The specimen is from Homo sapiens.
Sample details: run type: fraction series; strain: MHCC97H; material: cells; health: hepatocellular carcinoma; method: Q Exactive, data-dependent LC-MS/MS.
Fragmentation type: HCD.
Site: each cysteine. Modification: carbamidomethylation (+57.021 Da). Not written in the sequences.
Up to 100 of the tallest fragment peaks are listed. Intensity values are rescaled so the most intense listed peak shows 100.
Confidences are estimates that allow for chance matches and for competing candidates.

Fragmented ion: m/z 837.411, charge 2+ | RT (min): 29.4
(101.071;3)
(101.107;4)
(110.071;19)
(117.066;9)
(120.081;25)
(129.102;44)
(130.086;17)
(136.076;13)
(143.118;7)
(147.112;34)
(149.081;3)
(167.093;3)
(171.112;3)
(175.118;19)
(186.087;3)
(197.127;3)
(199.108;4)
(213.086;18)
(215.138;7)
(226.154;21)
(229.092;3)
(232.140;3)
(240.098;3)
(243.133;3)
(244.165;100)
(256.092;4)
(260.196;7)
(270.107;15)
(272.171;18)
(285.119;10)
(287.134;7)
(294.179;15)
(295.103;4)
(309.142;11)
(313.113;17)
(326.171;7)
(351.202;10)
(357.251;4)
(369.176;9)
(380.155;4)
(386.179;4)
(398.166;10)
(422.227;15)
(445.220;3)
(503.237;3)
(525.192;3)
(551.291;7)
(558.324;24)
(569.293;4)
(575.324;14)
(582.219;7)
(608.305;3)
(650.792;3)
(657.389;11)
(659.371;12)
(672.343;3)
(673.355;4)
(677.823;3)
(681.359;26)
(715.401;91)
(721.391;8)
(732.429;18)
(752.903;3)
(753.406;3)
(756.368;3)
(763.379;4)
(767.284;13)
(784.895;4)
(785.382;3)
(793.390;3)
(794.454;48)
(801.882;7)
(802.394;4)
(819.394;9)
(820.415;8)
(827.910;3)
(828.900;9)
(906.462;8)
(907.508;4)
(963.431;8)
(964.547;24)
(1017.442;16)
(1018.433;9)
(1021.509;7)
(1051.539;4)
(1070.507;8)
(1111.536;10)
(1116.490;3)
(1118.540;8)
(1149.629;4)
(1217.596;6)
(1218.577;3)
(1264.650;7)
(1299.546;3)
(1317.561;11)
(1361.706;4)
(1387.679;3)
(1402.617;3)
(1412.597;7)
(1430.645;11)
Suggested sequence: [Gln->pyro-Glu]-QGGSPDGQGLHVSNLPK
Probability: 99%
Modified residues: cyclisation to pyroglutamate on the N-terminus; Chemical formula: C71H112N22O25; Backbone bonds with an ion: 12 of 16; From protein: Pleckstrin homology domain-containing family G member 2 (PLEKHG2, Q9H7P9); Organism: Homo sapiens; Stretches of unproven order: Q1-S4, S13-N14
Fragment annotation: 101.071 Imm-Q, 101.107 Imm-K, 110.071 Imm-H, 129.102 y1-18, 130.086 y1-17, 143.118 int. GL-28, 147.112 y1, 171.112 int. GL, 186.087 int. GQ, 213.086 int. PD, 226.154 y2-18, 244.165 y2, 270.107 int. PDG, 285.119 a4, 295.103 b4-18, 313.113 b4, 357.251 y3, 398.166 int. PDGQ, 525.192 b6, 558.324 y5, 575.324 y11^2+, 582.219 b7, 650.792 b14-17^2+, 657.389 y6, 681.359 y13^2+, 767.284 b9, 794.454 y7, 828.900 p-17^2+, 964.547 y9, 1017.442 b11, 1116.490 b12, 1149.629 y11, 1264.650 y12, 1299.546 b14-18, 1317.561 b14, 1361.706 y13, 1430.645 b15